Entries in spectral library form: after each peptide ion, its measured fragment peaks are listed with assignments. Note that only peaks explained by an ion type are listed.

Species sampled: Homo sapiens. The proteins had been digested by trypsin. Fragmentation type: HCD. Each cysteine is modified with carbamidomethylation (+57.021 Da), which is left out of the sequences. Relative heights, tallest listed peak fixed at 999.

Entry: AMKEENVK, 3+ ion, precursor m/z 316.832
```text
• (102.055, 30) imm(E)
• (104.053, 282) imm(M)
• (129.102, 999) y1-H2O
• (130.087, 210) y1-NH3
• (147.113, 269) y1
• (175.090, 141) a2
• (241.082, 22) internal EE-H2O
• (246.182, 89) y2
• (259.093, 23) internal EE
• (260.143, 54) internal MK
• (343.201, 20) y3-NH3
• (355.126, 94) internal EEN-H2O
• (360.225, 72) y3
• (365.192, 213) y6-NH3 2+
• (373.135, 96) internal EEN
• (373.706, 257) y6 2+
• (389.184, 20) internal MKE
• (430.222, 50) y7-H2O 2+
• (439.227, 194) y7 2+
• (471.258, 81) y4-H2O
• (472.206, 21) internal EENV
• (489.266, 103) y4
• (501.229, 17) internal KEEN
• (600.298, 133) y5-H2O
• (601.287, 59) y5-NH3
• (618.310, 554) y5
• (728.397, 20) y6-H2O
• (729.383, 17) y6-NH3
• (746.405, 253) y6
```
Certainty: 99%

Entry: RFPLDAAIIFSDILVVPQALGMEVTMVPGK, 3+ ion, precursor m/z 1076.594
```text
• (120.081, 86) imm(F)
• (129.103, 25) y1-H2O
• (147.113, 83) y1
• (204.135, 146) y2
• (226.119, 156) internal PQ
• (283.176, 30) y3-H2O
• (297.156, 146) internal PQA
• (301.188, 999) y3
• (332.124, 68) internal FSD-H2O
• (350.135, 108) internal FSD
• (382.245, 57) y4-H2O
• (400.258, 122) y4
• (410.241, 102) internal PQAL
• (442.753, 113) b8 2+
• (463.221, 120) internal IFSD
• (499.297, 264) b9 2+
• (572.831, 178) b10 2+
• (598.301, 29) internal PQALGM
• (616.343, 28) b11 2+
• (629.343, 128) b5
• (632.345, 27) y6
• (664.857, 145) b12-H2O 2+
• (673.861, 277) b12 2+
• (729.376, 137) y14 2+
• (730.405, 206) b13 2+
• (771.416, 148) b7
• (786.938, 81) b14 2+
• (787.446, 134) b14 2+ iso1
• (836.479, 47) b15 2+
• (884.503, 409) b8
• (997.582, 320) b9
• (1048.519, 107) y10
• (1144.644, 30) b10
• (1232.652, 73) y12
• (1346.710, 282) b12
• (1457.752, 498) y14
• (1556.821, 72) y15
• (1557.835, 75) y15 iso1
• (1572.864, 29) b14
• (1671.950, 78) b15
• (1771.014, 252) b16
```
Certainty: 99%

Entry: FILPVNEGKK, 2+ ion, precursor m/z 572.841
```text
• (102.055, 174) imm(E)
• (120.081, 476) imm(F)
• (129.102, 371) y1-H2O
• (130.086, 101) y1-NH3
• (147.113, 162) y1
• (169.133, 51) internal PV-CO
• (186.123, 46) internal GK
• (197.128, 72) internal PV
• (233.165, 999) a2
• (244.091, 39) internal NE
• (261.159, 723) b2
• (311.172, 42) internal PVN
• (332.229, 53) y3
• (374.243, 47) b3
• (386.221, 289) y7 2+
• (440.215, 53) internal PVNE
• (442.763, 149) y8 2+
• (575.314, 95) y5
• (625.328, 78) internal PVNEGK
• (674.382, 63) y6
• (771.435, 786) y7
• (884.520, 297) y8
```
Certainty: 99%